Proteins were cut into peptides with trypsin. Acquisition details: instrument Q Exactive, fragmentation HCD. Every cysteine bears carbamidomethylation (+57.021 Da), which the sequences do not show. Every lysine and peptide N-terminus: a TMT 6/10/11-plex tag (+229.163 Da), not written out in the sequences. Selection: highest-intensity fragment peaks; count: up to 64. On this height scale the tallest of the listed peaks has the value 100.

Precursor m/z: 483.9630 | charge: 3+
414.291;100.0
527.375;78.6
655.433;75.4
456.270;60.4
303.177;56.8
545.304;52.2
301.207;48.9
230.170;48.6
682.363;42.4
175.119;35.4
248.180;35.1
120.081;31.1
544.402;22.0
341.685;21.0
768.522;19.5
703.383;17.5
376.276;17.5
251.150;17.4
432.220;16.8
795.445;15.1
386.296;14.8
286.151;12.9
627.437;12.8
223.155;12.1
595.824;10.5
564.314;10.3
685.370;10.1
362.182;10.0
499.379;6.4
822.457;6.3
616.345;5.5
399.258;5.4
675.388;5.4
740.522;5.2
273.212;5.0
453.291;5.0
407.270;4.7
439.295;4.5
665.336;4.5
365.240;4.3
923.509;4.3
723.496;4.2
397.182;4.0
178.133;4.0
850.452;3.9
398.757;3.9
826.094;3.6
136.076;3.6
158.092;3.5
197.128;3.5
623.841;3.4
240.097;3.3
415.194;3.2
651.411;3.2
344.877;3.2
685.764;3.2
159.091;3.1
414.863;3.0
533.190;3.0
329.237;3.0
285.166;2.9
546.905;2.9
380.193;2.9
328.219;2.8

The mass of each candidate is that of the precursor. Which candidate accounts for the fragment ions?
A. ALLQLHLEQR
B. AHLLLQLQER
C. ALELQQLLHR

(A)
Compare the matched b and y ions: 14 for A, 5 for B and 3 for C.

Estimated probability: 99%
Identified fragments: 175.119 [y1], 303.177 [y2], 432.220 [y3], 545.304 [y4], 682.363 [y5], 341.685 [y5^2], 795.445 [y6], 923.509 [y7], 301.207 [b1], 414.291 [b2], 527.375 [b3], 655.433 [b4], 768.522 [b5], 453.291 [b6^2], 158.092 [y1-NH3], 285.166 [y2-H2O], 286.151 [y2-NH3], 415.194 [y3-NH3], 665.336 [y5-NH3], 273.212 [a1], 386.296 [a2], 499.379 [a3], 627.437 [a4], 740.522 [a5], 223.155 [LH-CO internal], 251.150 [LH internal], 362.182 [HLE-H2O internal], 380.193 [HLE internal], 230.170 [whole tag]